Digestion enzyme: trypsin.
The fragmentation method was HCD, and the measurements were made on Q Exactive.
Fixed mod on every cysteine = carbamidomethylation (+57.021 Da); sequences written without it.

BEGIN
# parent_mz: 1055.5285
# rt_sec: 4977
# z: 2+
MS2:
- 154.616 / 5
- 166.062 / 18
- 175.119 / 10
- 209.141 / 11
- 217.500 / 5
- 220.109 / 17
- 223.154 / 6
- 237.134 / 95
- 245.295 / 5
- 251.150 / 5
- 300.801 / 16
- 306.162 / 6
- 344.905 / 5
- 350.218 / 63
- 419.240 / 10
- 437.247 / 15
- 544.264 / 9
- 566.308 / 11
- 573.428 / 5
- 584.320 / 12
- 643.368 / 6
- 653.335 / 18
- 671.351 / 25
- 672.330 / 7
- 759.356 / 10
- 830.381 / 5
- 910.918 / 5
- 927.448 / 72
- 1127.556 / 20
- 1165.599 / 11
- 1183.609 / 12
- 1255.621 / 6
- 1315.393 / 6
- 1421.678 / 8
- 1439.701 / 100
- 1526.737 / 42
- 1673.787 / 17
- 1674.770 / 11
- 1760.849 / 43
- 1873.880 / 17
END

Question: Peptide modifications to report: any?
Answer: No.

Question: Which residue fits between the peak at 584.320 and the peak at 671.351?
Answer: The distance between the peaks is 87.031, which fits the residue mass of serine (S), 87.032.

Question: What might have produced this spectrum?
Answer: VHLSFSPSQSLPASQTHMR 99%

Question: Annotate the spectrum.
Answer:
175.119 → y1
306.162 → y2
544.264 → y4
672.330 → y5
759.356 → y6
830.381 → y7
927.448 → y8
1127.556 → y10
1255.621 → y11
1439.701 → y13
1526.737 → y14
1673.787 → y15
1760.849 → y16
237.134 → b2
350.218 → b3
437.247 → b4
584.320 → b5
671.351 → b6
1183.609 → b11
419.240 → b4-H2O
566.308 → b5-H2O
653.335 → b6-H2O
1165.599 → b11-H2O
209.141 → a2
223.154 → internal HL-CO
251.150 → internal HL

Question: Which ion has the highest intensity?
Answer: What appears at m/z 1439.701 is y13, namely the last 13 residues (PSQSLPASQTHMR), charge 1+.

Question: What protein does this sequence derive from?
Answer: Alpha-1-inhibitor 3 (A1i3, P14046), residues 568 to 586 (other genes whose proteins hold it: 3).

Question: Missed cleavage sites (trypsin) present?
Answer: The peptide contains none.